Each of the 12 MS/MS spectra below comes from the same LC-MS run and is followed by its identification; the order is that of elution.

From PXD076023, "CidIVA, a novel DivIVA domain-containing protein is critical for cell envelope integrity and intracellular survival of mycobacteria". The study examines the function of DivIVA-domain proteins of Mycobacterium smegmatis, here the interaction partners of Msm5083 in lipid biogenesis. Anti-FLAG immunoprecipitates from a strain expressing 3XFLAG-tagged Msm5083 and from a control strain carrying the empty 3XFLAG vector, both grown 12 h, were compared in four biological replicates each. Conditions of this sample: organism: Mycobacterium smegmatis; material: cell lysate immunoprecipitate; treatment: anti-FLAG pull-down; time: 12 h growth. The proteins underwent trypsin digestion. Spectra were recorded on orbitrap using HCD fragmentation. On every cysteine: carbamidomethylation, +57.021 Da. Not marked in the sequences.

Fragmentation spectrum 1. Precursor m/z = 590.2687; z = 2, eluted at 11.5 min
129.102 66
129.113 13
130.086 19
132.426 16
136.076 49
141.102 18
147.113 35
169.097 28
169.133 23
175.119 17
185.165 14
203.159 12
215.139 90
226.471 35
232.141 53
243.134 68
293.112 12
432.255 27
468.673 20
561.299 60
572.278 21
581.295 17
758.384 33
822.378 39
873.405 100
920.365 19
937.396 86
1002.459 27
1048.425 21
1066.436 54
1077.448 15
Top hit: IEDNM(+15.99)ESIGR (99%)
Fragment assignments: immonium R at 129.113, y1 at 175.119, a2 at 215.139, y2 at 232.141, b2 at 243.134, y4 at 432.255, y5 at 561.299, y7 at 822.378, y8-CH4SO at 873.405, y8 at 937.396, y9-H2O at 1048.425, y9 at 1066.436

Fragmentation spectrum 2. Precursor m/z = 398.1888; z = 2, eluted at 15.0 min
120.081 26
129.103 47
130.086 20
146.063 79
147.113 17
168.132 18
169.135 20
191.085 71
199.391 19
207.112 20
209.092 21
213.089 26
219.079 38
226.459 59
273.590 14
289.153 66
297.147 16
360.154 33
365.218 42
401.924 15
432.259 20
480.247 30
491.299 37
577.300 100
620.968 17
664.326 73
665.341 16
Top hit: MSPDFAK (98%)
Fragment assignments: immonium F at 120.081, y1-H2O at 129.103, y1-NH3 at 130.086, y1 at 147.113, a2 at 191.085, int PD at 213.089, b2 at 219.079, y5^2 at 289.153, int PDF at 360.154, y3 at 365.218, y4 at 480.247, y5 at 577.300, y6 at 664.326

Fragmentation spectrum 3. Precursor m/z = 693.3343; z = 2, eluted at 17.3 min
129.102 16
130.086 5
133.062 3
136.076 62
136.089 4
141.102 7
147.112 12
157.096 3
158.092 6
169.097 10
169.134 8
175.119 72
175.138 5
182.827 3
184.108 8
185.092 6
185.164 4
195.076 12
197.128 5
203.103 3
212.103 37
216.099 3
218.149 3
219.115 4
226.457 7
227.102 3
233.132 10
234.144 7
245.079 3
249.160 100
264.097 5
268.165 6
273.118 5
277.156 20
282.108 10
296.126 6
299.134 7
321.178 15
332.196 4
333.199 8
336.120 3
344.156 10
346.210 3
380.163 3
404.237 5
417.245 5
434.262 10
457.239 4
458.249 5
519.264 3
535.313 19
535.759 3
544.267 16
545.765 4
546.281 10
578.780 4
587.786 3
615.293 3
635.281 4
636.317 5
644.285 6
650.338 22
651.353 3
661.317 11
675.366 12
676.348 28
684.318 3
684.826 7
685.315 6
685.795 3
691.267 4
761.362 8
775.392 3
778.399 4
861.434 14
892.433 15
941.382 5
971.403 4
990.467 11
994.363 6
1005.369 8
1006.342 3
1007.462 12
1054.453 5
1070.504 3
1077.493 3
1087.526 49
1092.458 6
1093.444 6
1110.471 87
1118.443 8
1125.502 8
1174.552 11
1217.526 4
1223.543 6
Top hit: NPSPESLDEAQAK (99%)
Fragment assignments: y1-H2O at 129.102, y1-NH3 at 130.086, y1 at 147.112, a2 at 184.108, b2-NH3 at 195.076, b2 at 212.103, y2 at 218.149, b3-NH3 at 282.108, b3 at 299.134, y3 at 346.210, y4 at 417.245, y10-NH3^2 at 535.759, y10^2 at 544.267, y5 at 546.281, y11-H2O^2 at 578.780, y11^2 at 587.786, y12^2 at 636.317, y6-NH3 at 644.285, y6 at 661.317, precursor-H2O^2 at 684.318, precursor-NH3^2 at 684.826, y8 at 861.434, y9 at 990.467, y10-NH3 at 1070.504, y10 at 1087.526, y11 at 1174.552

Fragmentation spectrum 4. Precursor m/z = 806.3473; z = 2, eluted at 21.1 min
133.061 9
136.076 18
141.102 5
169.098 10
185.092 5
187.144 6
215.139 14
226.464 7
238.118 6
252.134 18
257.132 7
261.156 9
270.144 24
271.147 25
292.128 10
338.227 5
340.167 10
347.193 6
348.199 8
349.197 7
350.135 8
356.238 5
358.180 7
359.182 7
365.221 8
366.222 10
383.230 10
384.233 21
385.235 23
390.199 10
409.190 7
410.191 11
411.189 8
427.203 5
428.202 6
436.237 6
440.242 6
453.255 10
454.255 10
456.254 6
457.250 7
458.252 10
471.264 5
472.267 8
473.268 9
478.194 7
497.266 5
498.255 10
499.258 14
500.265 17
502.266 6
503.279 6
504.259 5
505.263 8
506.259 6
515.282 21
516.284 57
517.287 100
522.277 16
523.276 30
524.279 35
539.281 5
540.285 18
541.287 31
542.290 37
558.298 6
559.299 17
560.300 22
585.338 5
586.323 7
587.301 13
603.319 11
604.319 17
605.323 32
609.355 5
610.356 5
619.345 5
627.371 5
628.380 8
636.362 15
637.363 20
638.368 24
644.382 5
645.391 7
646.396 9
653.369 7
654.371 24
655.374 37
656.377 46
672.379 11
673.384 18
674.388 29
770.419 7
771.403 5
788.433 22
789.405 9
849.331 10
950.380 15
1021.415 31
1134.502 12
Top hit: DAYQIATGNDADSDR (90%)
Fragment assignments: immonium Y at 136.076, b3 at 350.135, b4 at 478.194, y8 at 849.331, y9 at 950.380, y10 at 1021.415, y11 at 1134.502

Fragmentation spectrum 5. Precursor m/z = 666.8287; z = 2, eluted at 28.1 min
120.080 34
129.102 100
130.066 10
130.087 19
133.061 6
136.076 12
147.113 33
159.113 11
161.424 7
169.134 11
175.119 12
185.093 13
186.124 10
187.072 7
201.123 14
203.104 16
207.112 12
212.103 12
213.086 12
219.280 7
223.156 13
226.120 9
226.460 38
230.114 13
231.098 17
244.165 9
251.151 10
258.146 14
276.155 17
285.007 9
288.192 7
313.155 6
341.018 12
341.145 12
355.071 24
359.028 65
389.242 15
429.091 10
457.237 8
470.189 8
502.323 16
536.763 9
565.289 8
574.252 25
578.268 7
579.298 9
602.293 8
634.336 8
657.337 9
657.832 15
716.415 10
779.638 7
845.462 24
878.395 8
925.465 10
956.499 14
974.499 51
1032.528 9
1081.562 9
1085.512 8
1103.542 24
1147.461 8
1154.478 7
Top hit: GATEEEDVLLEK (99%)
Fragment assignments: y1-H2O at 129.102, y1-NH3 at 130.087, y1 at 147.113, b3-H2O at 212.103, b3 at 230.114, y2-H2O at 258.146, y2 at 276.155, b4-H2O at 341.145, y3 at 389.242, b5-H2O at 470.189, y4 at 502.323, y6 at 716.415, y7 at 845.462, y8-H2O at 956.499, y8 at 974.499, y9 at 1103.542

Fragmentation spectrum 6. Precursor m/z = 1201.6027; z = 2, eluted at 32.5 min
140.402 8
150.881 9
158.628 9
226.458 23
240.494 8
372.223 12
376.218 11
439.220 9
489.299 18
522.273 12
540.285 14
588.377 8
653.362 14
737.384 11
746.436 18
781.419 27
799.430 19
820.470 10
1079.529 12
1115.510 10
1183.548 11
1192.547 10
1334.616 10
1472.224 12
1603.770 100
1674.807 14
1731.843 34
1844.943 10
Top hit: LGGATGTLGAPTADQTEDGTVITQK (90%)
Fragment assignments: y3 at 376.218, y4 at 489.299, b7-H2O at 540.285, y5 at 588.377, b8-H2O at 653.362, y7 at 746.436, b10-H2O at 781.419, b10 at 799.430, y22-NH3^2 at 1079.529, y15 at 1603.770, y16 at 1674.807, y17 at 1731.843, y18 at 1844.943

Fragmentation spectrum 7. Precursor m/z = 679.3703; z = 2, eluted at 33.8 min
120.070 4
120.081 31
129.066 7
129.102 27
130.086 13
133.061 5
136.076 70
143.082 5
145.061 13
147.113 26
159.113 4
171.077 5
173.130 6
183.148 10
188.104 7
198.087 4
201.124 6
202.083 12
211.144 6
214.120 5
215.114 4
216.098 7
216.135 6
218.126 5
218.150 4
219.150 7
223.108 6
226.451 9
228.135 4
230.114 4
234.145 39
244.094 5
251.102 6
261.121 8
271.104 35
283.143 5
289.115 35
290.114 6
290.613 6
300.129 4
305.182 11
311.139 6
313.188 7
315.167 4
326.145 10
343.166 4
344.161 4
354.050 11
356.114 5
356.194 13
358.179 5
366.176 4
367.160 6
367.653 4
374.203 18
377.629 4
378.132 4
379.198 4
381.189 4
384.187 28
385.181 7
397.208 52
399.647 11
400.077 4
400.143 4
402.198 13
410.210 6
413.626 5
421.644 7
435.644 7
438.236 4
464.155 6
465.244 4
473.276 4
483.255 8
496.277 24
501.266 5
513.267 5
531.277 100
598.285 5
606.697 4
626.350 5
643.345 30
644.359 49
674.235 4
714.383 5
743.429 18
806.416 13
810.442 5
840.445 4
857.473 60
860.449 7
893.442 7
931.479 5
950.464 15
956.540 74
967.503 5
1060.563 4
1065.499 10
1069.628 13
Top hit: SGGSIVNVLPESAK (99%)
Fragment assignments: y1-H2O at 129.102, y1-NH3 at 130.086, b2 at 145.061, y1 at 147.113, int LP-CO at 183.148, y2-NH3 at 201.124, b3 at 202.083, int LP at 211.144, int VN at 214.120, y2 at 218.150, a4 at 261.121, b4-H2O at 271.104, b4 at 289.115, y3 at 305.182, int VNV at 313.188, int GGSI at 315.167, a5 at 374.203, b5-H2O at 384.187, b5 at 402.198, b6-H2O at 483.255, b6 at 501.266, y5-H2O at 513.267, y5 at 531.277, b7-NH3 at 598.285, y6-H2O at 626.350, y6 at 644.359, b8 at 714.383, y7 at 743.429, b9-NH3 at 810.442, y8-NH3 at 840.445, y8 at 857.473, y9 at 956.540, y10 at 1069.628

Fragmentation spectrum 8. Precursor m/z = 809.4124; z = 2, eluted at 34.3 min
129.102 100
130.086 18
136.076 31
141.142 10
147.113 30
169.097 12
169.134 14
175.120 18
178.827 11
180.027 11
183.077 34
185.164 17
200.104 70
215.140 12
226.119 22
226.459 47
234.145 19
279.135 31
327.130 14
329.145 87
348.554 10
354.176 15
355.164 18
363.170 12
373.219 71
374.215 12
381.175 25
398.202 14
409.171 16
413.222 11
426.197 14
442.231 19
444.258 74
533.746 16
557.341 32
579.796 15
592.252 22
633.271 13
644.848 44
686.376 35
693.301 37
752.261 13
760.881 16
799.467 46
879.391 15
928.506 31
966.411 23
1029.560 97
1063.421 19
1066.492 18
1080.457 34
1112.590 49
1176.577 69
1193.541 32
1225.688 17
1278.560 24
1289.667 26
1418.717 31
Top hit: AQEIM(+15.99)TELEIAPTR (99%)
Fragment assignments: int AP at 169.097, y1 at 175.120, b2-NH3 at 183.077, b2 at 200.104, b3 at 329.145, y3 at 373.219, b4 at 442.231, y4 at 444.258, y5 at 557.341, y10-H2O^2 at 579.796, y6 at 686.376, y7 at 799.467, y8 at 928.506, y9 at 1029.560, y10-CH4SO at 1112.590, y10 at 1176.577, y11 at 1289.667, y12 at 1418.717

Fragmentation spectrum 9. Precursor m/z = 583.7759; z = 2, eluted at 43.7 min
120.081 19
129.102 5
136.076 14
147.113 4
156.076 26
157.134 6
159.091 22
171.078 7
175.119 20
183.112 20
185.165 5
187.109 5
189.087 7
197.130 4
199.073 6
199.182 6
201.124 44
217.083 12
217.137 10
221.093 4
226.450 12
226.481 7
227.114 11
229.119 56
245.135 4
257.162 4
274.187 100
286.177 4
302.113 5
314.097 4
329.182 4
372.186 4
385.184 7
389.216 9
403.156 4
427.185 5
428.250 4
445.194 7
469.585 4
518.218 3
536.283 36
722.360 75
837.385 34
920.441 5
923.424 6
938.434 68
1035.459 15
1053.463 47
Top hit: LDTDWFDVR (99%)
Fragment assignments: immonium F at 120.081, immonium W at 159.091, y1 at 175.119, int DT-CO at 189.087, int DT-H2O at 199.073, a2 at 201.124, int DT at 217.083, b2 at 229.119, y2-NH3 at 257.162, y2 at 274.187, int DW at 302.113, y3-NH3 at 372.186, y3 at 389.216, b4-H2O at 427.185, b4 at 445.194, y4 at 536.283, y5 at 722.360, y6 at 837.385, y7 at 938.434, y8-H2O at 1035.459, y8 at 1053.463

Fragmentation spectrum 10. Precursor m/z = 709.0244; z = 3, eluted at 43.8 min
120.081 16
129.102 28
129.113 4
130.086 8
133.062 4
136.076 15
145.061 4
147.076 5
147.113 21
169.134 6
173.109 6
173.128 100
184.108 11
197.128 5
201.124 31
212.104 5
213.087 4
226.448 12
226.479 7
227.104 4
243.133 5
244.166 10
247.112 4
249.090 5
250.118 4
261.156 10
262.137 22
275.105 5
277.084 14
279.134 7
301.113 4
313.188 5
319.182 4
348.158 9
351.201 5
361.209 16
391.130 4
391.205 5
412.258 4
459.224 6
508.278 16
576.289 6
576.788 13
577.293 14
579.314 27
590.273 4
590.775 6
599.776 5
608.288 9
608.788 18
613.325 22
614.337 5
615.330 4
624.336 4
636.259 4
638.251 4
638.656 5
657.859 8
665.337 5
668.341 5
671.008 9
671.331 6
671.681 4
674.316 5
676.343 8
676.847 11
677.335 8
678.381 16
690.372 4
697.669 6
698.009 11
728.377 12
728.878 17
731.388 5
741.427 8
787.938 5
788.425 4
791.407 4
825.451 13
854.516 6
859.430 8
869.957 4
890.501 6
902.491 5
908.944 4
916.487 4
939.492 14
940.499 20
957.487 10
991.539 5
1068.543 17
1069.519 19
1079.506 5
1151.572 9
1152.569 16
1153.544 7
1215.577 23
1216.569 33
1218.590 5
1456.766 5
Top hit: NPPVFDPETHTVTLPEGFK (90%)
Fragment assignments: immonium F at 120.081, y1-H2O at 129.102, y1-NH3 at 130.086, y1 at 147.113, a2 at 184.108, b2 at 212.104, y3 at 351.201, b4-NH3 at 391.205, y5 at 577.293, y11^2 at 615.330, y17^3 at 638.656, y18^3 at 671.008, y12-NH3^2 at 671.331, y6 at 690.372, y13^2 at 728.377, y13^2+i at 728.878, y15^2 at 859.430, y8 at 890.501, y16^2 at 908.944, y17^2 at 957.487, y9 at 991.539
Likely co-fragmented peptide: TVM(+15.99)ENFVAFVDK, charge 2, m/z 708.34; its peaks: b2 at 201.124, y2 at 262.137, b3 at 348.158, y3 at 361.209, y4 at 508.278, y5 at 579.314, y6 at 678.381, y7 at 825.451, y8 at 939.492, y9 at 1068.543, y10 at 1215.577

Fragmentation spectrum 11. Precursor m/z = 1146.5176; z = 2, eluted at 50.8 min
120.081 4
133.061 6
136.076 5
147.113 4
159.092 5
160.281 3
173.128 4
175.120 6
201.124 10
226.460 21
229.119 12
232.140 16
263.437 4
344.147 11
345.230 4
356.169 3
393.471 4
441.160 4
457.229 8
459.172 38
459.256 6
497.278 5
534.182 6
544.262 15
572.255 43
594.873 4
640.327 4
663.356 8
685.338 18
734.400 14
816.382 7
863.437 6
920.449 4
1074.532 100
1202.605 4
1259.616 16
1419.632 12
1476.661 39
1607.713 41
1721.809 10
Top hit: DIDDLIMGCGQPGGEAGFNIGR (99%)
Fragment assignments: immonium F at 120.081, y1 at 175.120, a2 at 201.124, b2 at 229.119, y2 at 232.140, b3 at 344.147, y3 at 345.230, b4-H2O at 441.160, int IDDL at 457.229, b4 at 459.172, a5 at 544.262, b5 at 572.255, y6 at 663.356, b6 at 685.338, y7 at 734.400, b7 at 816.382, y8 at 863.437, y9 at 920.449, y11 at 1074.532, y12 at 1202.605, y13 at 1259.616, y14 at 1419.632, y15 at 1476.661, y16 at 1607.713

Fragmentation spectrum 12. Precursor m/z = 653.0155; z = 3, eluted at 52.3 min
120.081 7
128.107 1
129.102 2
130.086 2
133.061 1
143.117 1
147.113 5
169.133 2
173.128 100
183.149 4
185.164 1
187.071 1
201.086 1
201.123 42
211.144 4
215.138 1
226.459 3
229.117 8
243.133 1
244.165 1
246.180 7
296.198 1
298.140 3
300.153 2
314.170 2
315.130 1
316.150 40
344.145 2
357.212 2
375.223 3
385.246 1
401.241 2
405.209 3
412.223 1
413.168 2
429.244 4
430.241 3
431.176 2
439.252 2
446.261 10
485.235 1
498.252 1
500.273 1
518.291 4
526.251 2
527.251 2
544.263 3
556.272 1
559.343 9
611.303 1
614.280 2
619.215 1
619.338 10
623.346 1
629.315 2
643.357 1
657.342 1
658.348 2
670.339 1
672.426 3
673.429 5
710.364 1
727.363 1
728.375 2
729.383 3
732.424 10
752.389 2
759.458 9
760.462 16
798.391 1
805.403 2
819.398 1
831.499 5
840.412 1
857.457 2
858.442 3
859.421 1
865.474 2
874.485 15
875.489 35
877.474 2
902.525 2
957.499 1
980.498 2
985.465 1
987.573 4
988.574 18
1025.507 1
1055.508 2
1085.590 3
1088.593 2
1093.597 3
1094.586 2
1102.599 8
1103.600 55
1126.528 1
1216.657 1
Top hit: ADLEAGLAGADAAVITLTER (90%)
Fragment assignments: b2 at 187.071, b3 at 300.153, y3 at 405.209, y4-H2O at 500.273, y4 at 518.291, y5 at 619.338, b7 at 670.339, y6 at 732.424, b9 at 798.391, y7 at 831.499, y18-NH3^2 at 877.474, y8 at 902.525, b12 at 1055.508, y10 at 1088.593, b13 at 1126.528, y12 at 1216.657
Likely co-fragmented peptide: SLDLDSIIAEVK, charge 2, m/z 651.86; its peaks: y1 at 147.113, b2 at 201.123, y2 at 246.180, b3 at 316.150, y3 at 375.223, y4 at 446.261, b5 at 544.263, y5 at 559.343, y6 at 672.426, y7 at 759.458, b8 at 857.457, y8 at 874.485, y9 at 987.573, y10 at 1102.599